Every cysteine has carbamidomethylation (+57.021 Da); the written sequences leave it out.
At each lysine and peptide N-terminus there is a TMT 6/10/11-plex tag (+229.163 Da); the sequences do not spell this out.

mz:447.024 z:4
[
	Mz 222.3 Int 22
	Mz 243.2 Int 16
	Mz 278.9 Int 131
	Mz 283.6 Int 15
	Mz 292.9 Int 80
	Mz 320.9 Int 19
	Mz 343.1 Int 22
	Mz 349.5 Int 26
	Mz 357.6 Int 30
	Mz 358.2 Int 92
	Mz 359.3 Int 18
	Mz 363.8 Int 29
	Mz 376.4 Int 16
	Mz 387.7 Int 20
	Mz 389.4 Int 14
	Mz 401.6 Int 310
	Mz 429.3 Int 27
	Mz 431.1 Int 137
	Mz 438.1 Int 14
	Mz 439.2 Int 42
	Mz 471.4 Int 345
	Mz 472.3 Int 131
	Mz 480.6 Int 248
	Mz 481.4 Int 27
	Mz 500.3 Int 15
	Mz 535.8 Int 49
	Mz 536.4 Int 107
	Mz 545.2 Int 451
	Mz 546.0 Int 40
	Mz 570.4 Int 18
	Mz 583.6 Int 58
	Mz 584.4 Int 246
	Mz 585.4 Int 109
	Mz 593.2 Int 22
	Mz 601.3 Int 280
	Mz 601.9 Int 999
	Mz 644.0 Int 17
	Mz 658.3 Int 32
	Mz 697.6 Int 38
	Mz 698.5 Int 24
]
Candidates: {"QLILEGQHHVILR": "99%"}
Chemical formula: C78[13C]4H138N23[15N]O20 | Cleavages seen: 6 of 12 | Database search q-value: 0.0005
Fragment matches:
b3²⁺: 292.9
b1: 358.2
b1 iso1: 359.3
y6²⁺: 387.7
y10³⁺: 401.6
b2: 471.4
b2 iso1: 472.3
y8²⁺: 480.6
y9²⁺: 545.2
b3: 584.4
b3 iso1: 585.4
y10²⁺: 601.3
b4: 697.6

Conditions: This sample is of Homo sapiens origin. Experimental condition: run type: fraction series; strain: Jurkat; material: cells; health: T-cell acute lymphoblastic leukemia cell line; time: 4 hours; tmt channels: vehicle (DMSO) x3, ALV1 1 µM, ALV2 1 µM; fraction: 16. Proteolysis was carried out with trypsin. Tandem mass spectra were obtained on Orbitrap Fusion Lumos by means of CID fragmentation. The fragment scans are low resolution (about ±0.5 m/z).